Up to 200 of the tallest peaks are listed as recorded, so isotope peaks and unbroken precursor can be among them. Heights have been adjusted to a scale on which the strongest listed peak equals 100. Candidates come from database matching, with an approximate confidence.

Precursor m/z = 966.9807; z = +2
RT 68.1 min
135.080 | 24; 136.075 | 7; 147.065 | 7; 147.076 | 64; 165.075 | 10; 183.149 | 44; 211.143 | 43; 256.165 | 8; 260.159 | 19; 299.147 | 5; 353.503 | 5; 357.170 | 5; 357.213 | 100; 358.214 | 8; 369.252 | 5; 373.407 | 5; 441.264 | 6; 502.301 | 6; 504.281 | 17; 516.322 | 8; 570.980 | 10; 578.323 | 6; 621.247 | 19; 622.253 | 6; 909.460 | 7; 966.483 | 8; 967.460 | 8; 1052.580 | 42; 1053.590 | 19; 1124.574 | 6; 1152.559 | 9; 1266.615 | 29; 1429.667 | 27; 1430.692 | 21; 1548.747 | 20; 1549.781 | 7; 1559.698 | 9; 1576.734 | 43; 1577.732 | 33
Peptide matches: {"VELVHTTEGWNYFPIQ": "99%"}
Elemental formula: C91H129N21O26 | Precursor mass error: +2.6 ppm | Intensity explained: 68% | Cleavages seen: 9 of 15 | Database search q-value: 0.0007 | Precursor neutral mass: 1931.947 Da | Cleavage: one end was not made by the enzyme
Labelled peaks: 147.076 is y1, 260.159 is y2, 357.213 is y3, 504.281 is y4, 441.264 is b4, 578.323 is b5, 909.460 is b8, 1152.559 is b10, 1266.615 is b11, 1429.667 is b12, 1576.734 is b13, 1559.698 is b13-NH3, 1124.574 is a10, 1548.747 is a13, 183.149 is int. PI-CO, 211.143 is int. PI, 136.075 is Y immonium, 358.214 is y3 isotope, 1577.732 is b13 isotope

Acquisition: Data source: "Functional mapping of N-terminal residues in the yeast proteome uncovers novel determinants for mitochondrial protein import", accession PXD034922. organism=Saccharomyces cerevisiae. IgG affinity purification of protein A-tagged NAT subunits with ribosomes; overnight trypsin digestion; nanoLC C18 50 cm column, 98 min gradient; Q Exactive Plus, positive mode, Top20 data-dependent HCD. Sample details: strain: BY4741; material: cells; genotype: MAK3-protein A tagged; treatment: bait Mak3p (NatC); extract: IgG affinity purification of translating ribosomes (sel-TRAP). Proteolysis: trypsin. Fragmentation used: HCD.